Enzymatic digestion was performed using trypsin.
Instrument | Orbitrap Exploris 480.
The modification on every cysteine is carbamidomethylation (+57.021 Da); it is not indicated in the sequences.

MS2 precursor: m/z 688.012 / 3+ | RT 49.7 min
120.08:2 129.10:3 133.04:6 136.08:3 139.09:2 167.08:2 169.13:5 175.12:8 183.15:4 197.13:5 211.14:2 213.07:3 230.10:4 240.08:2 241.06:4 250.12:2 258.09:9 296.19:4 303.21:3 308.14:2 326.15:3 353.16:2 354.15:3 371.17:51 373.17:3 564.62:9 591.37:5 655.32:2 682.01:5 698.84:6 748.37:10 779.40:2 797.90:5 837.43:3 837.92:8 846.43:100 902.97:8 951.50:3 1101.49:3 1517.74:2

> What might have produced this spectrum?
{"CPIPVVSGKECEDIFRR": "secure"}

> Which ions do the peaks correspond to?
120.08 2 immonium F
129.10 3 none
133.04 6 a1
136.08 3 none
139.09 2 none
167.08 2 none
169.13 5 int PV-CO
175.12 8 y1
183.15 4 int PI-CO
197.13 5 int PV
211.14 2 int PI
213.07 3 none
230.10 4 a2
240.08 2 b2-H2O
241.06 4 none
250.12 2 none
258.09 9 b2
296.19 4 y4^2
303.21 3 none
308.14 2 none
326.15 3 none
353.16 2 b3-H2O
354.15 3 none
371.17 51 b3
373.17 3 none
564.62 9 y14^3
591.37 5 y4
655.32 2 y10^2
682.01 5 precursor-H2O^3
698.84 6 y11^2
748.37 10 y12^2
779.40 2 none
797.90 5 y13^2
837.43 3 y14-H2O^2
837.92 8 y14-NH3^2
846.43 100 y14^2
902.97 8 y15^2
951.50 3 y16^2
1101.49 3 none
1517.74 2 none